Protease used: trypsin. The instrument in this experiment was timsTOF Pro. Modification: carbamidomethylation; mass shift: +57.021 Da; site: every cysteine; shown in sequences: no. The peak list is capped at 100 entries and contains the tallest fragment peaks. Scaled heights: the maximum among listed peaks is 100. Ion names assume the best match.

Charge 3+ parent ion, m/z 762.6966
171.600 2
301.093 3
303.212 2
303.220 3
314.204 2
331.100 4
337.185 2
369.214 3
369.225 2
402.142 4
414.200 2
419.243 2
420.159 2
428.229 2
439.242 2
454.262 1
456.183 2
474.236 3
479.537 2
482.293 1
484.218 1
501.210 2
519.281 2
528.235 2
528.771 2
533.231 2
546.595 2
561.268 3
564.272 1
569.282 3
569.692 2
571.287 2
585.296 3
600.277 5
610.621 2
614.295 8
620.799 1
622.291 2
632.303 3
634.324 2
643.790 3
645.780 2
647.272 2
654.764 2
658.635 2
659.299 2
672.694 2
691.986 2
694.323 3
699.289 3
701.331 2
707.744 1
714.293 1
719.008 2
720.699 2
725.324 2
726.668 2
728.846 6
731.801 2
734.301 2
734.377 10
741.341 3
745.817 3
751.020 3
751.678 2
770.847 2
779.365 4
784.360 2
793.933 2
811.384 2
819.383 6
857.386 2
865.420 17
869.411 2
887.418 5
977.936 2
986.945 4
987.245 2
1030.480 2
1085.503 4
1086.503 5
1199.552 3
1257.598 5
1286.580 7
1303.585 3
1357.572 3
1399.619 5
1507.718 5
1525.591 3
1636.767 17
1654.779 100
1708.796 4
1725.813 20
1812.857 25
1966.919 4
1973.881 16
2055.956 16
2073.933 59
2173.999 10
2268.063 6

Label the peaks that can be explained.
y2 at 303.21, b3 at 314.20, internal PTGI at 369.21, b4 at 474.24, y4 at 519.28, b5 at 561.27, y10 2+ at 600.28, b6-H2O at 614.30, b6 at 632.30, y11 2+ at 643.79, y13 2+ at 728.85, y6 at 734.38, y14-NH3 2+ at 770.85, y14 2+ at 779.37, y15-NH3 2+ at 819.38, y7 at 865.42, b9-H2O at 869.41, b9 at 887.42, y18-H2O 2+ at 977.94, y18 2+ at 986.95, y9 at 1085.50, y9 13C at 1086.50, y10 at 1199.55, y11 at 1286.58, y15-H2O at 1636.77, y15 at 1654.78, y16-NH3 at 1708.80, y16 at 1725.81, y17 at 1812.86, y19 at 2073.93

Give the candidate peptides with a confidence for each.
LVTCSAPTGISNGYMTNTDKR (confidence 0.99)

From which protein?
Beta-2-glycoprotein 1 (GSONMT00027813001, A0A060YZ76, Oncorhynchus mykiss), residues 205 to 225; number of other genes with the same peptide: 1.

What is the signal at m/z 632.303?
m/z 632.303 is assigned as b6, that is, the first 6 residues (LVTCSA), charge 1+.

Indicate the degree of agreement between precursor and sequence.
The calculated m/z is 762.6999, so the error is -4.4 ppm.

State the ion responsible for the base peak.
The m/z 1654.779 peak is y15, meaning the last 15 residues (PTGISNGYMTNTDKR), charge 1+.